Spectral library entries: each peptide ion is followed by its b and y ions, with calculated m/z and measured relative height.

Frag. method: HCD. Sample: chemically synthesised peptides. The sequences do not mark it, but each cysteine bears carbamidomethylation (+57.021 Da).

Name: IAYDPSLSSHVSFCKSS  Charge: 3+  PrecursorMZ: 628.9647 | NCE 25
106.050 1 y1
185.128 40 b2
193.082 2 y2
321.177 4 y3
348.192 3 b3
463.219 9 b4
481.208 4 y4
536.259 2 b10 2+
560.271 1 b5
563.253 2 y10 2+
619.795 7 y11 2+
629.309 52 b12 2+
647.304 1 b6
663.311 5 y12 2+
702.843 6 b13 2+
711.838 100 y13 2+
715.308 10 y6
769.351 27 y14 2+
814.376 4 y7
850.883 72 y15 2+
886.401 34 y16 2+
951.435 2 y8
1038.467 3 y9
1071.510 4 b10
1125.499 6 y10
1238.583 1 y11
1422.668 2 y13

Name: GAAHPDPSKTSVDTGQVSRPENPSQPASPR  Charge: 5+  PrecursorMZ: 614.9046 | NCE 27
129.066 1 b2
175.119 1 y1
264.150 26 y5 2+
272.172 2 y2
328.180 1 y6 2+
337.162 9 b4
359.204 4 y3
420.222 4 y8 2+
430.241 7 y4
434.215 1 b5
474.560 2 b15 3+
474.908 1 y13 3+
481.738 1 b10 2+
517.246 2 b16 3+
525.254 2 b11 2+
527.294 100 y5
549.242 8 b6
550.617 1 y15 3+
574.788 3 b12 2+
579.280 1 b18 3+
631.313 4 b19 3+
632.302 9 b13 2+
646.294 1 b7
655.352 17 y6
682.826 5 b14 2+
706.679 6 b21 3+
711.336 3 b15 2+
711.858 6 y13 2+
733.326 4 b8
737.365 1 y21 3+
742.384 1 y7
744.693 60 b22 3+
761.392 3 y14 2+
775.366 12 b16 2+
777.044 1 b23 3+
806.054 8 b24 3+
824.900 4 b17 2+
825.421 4 y15 2+
839.437 1 y8
848.741 2 b25 3+
861.421 2 b9
868.416 2 b18 2+
946.466 3 b19 2+
1059.514 2 b21 2+
1116.536 3 b22 2+

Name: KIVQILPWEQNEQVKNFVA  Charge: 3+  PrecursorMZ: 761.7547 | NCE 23
189.123 25 y2
341.255 4 b3
348.244 2 b6 2+
450.235 1 y4
469.313 2 b4
554.332 6 b9 2+
578.330 16 y5
582.397 18 b5
588.804 3 y10 2+
618.361 6 b10 2+
675.382 5 b11 2+
677.398 8 y6
695.481 39 b6
739.904 13 b12 2+
794.891 12 y13 2+
803.933 8 b13 2+
805.457 7 y7
851.433 4 y14 2+
853.467 16 b14 2+
917.515 15 b15 2+
934.499 4 y8
974.536 54 b16 2+
978.614 6 b8
1048.070 100 b17 2+
1097.605 5 b18 2+
1107.656 8 b9
1235.715 3 b10

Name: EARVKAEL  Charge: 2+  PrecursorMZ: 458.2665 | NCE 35
132.102 53 y1
201.087 46 b2
261.145 7 y2
280.176 1 y5 2+
292.679 2 b5 2+
328.198 58 b6 2+
332.182 3 y3
357.188 47 b3
358.227 1 y6 2+
392.719 86 b7 2+
393.745 26 y7 2+
456.257 29 b4
460.277 7 y4
559.345 4 y5
584.352 100 b5
655.389 61 b6
715.446 6 y6
784.431 36 b7
786.483 5 y7

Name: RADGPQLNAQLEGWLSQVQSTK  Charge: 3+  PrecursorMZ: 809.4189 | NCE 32
147.113 10 y1
248.160 9 y2
249.127 2 b5 2+
313.156 10 b6 2+
335.193 38 y3
343.172 28 b3
369.698 14 b7 2+
389.209 1 y7 2+
400.194 13 b4
426.720 23 b8 2+
445.751 2 y8 2+
462.238 68 b9 2+
463.251 38 y4
497.247 4 b5
526.268 14 b10 2+
538.790 1 y9 2+
562.320 30 y5
567.301 1 y10 2+
582.810 24 b11 2+
625.305 64 b6
647.331 4 b12 2+
675.842 5 b13 2+
688.364 1 y12 2+
690.378 18 y6
738.389 42 b7
752.394 1 y13 2+
768.881 9 b14 2+
777.410 100 y7
825.423 7 b15 2+
852.432 29 b8
868.939 1 b16 2+
890.494 56 y8
901.476 1 y16 2+
923.469 26 b9
982.503 1 b18 2+
1042.542 1 y19 2+
1051.528 50 b10
1076.573 16 y9
1133.595 45 y10
1164.612 12 b11
1262.638 23 y11
1293.655 11 b12
1350.676 22 b13
1375.722 10 y12
1503.780 2 y13
1536.755 3 b14
1574.817 1 y14
1649.839 1 b15
1688.860 1 y15

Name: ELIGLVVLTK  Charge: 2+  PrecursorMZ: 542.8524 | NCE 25
147.113 3 y1
243.134 40 b2
248.160 7 y2
336.736 1 y6 2+
356.218 6 b3
361.245 9 y3
365.247 1 y7 2+
413.239 3 b4
421.789 30 y8 2+
460.313 18 y4
478.331 1 y9 2+
526.324 2 b5
559.381 46 y5
625.392 1 b6
672.465 14 y6
724.460 1 b7
729.487 100 y7
837.544 1 b8
842.571 47 y8
938.592 1 b9
955.655 1 y9

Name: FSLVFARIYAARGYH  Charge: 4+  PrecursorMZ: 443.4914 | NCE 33
156.077 20 y1
235.108 8 b2
319.140 1 y2
337.672 1 y6 2+
348.192 1 b3
376.162 2 y3
393.212 1 y10 3+
419.204 1 y7 2+
442.235 11 y11 3+
475.258 23 y12 3+
475.746 1 y8 2+
512.953 9 y13 3+
532.263 1 y4
541.963 4 y14 3+
553.796 2 y9 2+
589.315 17 y10 2+
594.329 29 b5
603.300 3 y5
662.849 100 y11 2+
674.337 5 y6
712.383 83 y12 2+
768.925 3 y13 2+
837.400 4 y7
950.484 2 y8

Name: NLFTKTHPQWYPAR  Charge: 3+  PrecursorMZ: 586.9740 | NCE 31
175.119 13 y1
228.134 27 b2
343.209 19 y3
375.203 10 b3
459.235 46 y7 2+
506.272 18 y4
527.765 10 y8 2+
534.285 2 b9 2+
578.288 18 y9 2+
642.336 21 y10 2+
692.352 46 y5
692.860 61 y11 2+
705.393 3 b6
757.383 14 b12 2+
766.394 100 y12 2+
820.410 14 y6
822.936 2 y13 2+
842.452 10 b7
917.463 84 y7
1054.522 20 y8
1155.569 12 y9

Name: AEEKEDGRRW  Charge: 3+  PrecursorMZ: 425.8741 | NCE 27
201.087 25 b2
287.664 43 y4 2+
330.130 2 b3
345.178 12 y5 2+
361.198 2 y2
409.699 13 y6 2+
473.746 26 y7 2+
538.268 100 y8 2+
574.321 6 y4
602.789 37 y9 2+
702.294 14 b6

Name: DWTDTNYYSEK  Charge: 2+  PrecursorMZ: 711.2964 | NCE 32
147.113 18 y1
276.155 10 y2
302.114 63 b2
363.187 49 y3
403.161 6 b3
526.251 50 y4
619.236 2 b5
653.783 2 y10 2+
689.314 28 y5
803.357 23 y6
896.342 2 b7
904.405 40 y7
1019.432 49 y8
1120.479 100 y9

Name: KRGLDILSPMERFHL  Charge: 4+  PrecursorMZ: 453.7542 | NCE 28
132.102 17 y1
228.158 1 b4 2+
269.161 4 y2
285.672 32 b5 2+
286.669 3 y4 2+
310.494 3 y7 3+
339.504 2 y8 3+
342.214 19 b6 2+
377.199 4 y9 3+
398.756 9 b7 2+
414.229 8 b11 3+
414.894 2 y10 3+
416.710 4 y6 2+
442.272 8 b8 2+
455.309 4 b4
465.237 75 y7 2+
490.798 2 b9 2+
508.753 100 y8 2+
515.285 7 b13 3+
560.972 12 b14 3+
561.971 4 y14 3+
565.295 50 y9 2+
570.336 16 b5
572.330 2 y4
621.837 9 y10 2+
679.350 2 y11 2+
683.420 15 b6
701.373 5 y5
772.424 9 b13 2+
832.413 4 y6
883.536 2 b8
929.466 8 y7
1016.498 3 y8

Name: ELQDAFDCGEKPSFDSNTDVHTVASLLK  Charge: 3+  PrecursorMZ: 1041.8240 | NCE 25
147.113 34 y1
243.134 37 b2
371.193 19 b3
460.313 17 y4
484.300 23 y9 2+
486.219 19 b4
531.350 27 y5
557.257 26 b5
692.875 45 y13 2+
704.325 17 b6
868.525 25 y8
915.965 75 y17 2+
980.013 56 y18 2+
1073.045 31 y20 2+
1082.620 24 y10
1153.060 77 y21 2+
1210.574 100 y22 2+
1284.108 65 y23 2+
1319.626 34 y24 2+
1377.140 60 y25 2+

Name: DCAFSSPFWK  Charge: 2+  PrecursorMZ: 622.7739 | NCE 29
147.113 76 y1
276.065 88 b2
333.192 14 y2
347.102 62 b3
577.313 46 y4
664.345 23 y5
751.377 81 y6
898.446 75 y7
969.483 100 y8

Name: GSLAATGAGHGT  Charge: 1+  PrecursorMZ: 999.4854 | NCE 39
145.061 4 b2
258.145 37 b3
314.146 100 y3
329.182 30 b4
371.167 37 y4
400.219 7 b5
442.204 16 y5
499.226 30 y6
501.267 2 b6
558.288 3 b7
600.274 19 y7
671.311 11 y8
686.347 2 b9
742.348 4 y9
823.406 5 b10
880.427 5 b11